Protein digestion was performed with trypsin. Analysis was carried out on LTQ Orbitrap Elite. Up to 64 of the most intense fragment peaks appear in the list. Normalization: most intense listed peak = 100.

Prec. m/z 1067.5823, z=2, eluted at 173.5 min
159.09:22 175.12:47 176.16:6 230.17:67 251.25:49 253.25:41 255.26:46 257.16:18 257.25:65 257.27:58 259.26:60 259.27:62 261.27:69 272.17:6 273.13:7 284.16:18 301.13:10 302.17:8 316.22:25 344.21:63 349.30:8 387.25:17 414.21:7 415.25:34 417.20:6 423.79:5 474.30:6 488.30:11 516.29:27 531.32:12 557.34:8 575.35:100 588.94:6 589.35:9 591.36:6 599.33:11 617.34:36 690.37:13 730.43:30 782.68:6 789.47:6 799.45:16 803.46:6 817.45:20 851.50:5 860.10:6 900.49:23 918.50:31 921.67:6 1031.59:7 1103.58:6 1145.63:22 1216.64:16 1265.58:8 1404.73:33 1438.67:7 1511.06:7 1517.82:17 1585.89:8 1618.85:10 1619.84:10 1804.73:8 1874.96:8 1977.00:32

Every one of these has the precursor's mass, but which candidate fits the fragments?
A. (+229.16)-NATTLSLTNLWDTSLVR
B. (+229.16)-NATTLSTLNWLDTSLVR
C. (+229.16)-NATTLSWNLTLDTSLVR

(+229.16)-NATTLSTLNWLDTSLVR (B).

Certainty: 0.99
Fragment annotation:
159.09	imm. W
175.12	y1
230.17	tag ion
257.16	y2-NH3
273.13	int. NW-CO
284.16	int. TLS-H2O
301.13	int. NW
302.17	int. TLS
316.22	a1
344.21	b1
387.25	a2
414.21	int. LNW
415.25	b2
417.20	int. LDTS
474.30	y4
488.30	a3
516.29	b3
557.34	y5-H2O
575.35	y5
589.35	a4
599.33	b4-H2O
617.34	b4
690.37	y6
730.43	b5
789.47	a6
799.45	b6-H2O
803.46	y7
817.45	b6
900.49	b7-H2O
918.50	b7
1031.59	b8
1103.58	y9
1145.63	b9
1404.73	y12
1517.82	y13
1618.85	y14